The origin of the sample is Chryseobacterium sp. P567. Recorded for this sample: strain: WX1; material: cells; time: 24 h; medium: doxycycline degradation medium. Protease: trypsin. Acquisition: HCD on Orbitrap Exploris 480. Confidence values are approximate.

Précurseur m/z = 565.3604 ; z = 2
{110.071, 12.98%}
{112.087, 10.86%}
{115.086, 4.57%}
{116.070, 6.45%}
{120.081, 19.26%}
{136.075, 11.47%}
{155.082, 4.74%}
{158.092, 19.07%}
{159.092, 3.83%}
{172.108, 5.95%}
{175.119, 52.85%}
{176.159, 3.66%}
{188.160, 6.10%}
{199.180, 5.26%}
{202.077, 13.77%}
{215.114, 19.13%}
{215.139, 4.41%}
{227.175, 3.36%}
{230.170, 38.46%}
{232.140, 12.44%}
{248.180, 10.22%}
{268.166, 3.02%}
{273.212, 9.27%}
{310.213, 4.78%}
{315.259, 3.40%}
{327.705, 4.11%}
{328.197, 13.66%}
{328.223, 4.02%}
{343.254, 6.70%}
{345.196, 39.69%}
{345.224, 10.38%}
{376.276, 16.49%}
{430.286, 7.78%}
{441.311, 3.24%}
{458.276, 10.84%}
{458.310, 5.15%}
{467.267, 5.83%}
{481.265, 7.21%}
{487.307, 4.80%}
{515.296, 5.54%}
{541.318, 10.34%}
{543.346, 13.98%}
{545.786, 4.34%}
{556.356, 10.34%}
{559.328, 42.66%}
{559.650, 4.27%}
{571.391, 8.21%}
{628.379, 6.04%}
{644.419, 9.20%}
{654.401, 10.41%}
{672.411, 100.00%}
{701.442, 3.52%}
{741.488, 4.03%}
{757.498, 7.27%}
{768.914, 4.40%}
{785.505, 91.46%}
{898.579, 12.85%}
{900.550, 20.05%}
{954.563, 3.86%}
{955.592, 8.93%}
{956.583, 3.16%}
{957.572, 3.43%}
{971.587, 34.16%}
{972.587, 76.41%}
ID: (+229.16)-DLTLIIGR
Probability correct: 99%
PTMs: a TMT 6/10/11-plex tag on the N-terminus; Monoisotopic mass: 1128.7069 Da; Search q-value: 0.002; Order not shown by the fragments: none
Annotated peaks: 672.411: b4, 175.119: y1, 559.328: b3, 345.196: b1, 230.170: intact tag, 215.114: y2-NH3, 158.092: y1-NH3, 328.197: y3-NH3, 898.579: b6, 232.140: y2, 112.087: imm R-NH3, 458.276: b2, 654.401: b4-H2O, 345.224: y3, 541.318: b3-H2O, 556.356: prec-H2O^2, 644.419: a4, 955.592: b7, 571.391: y5, 430.286: a2, 199.180: int LI-CO, 458.310: y4, 310.213: int LTL-H2O, 215.139: int LT, 328.223: int LTL, 227.175: int LI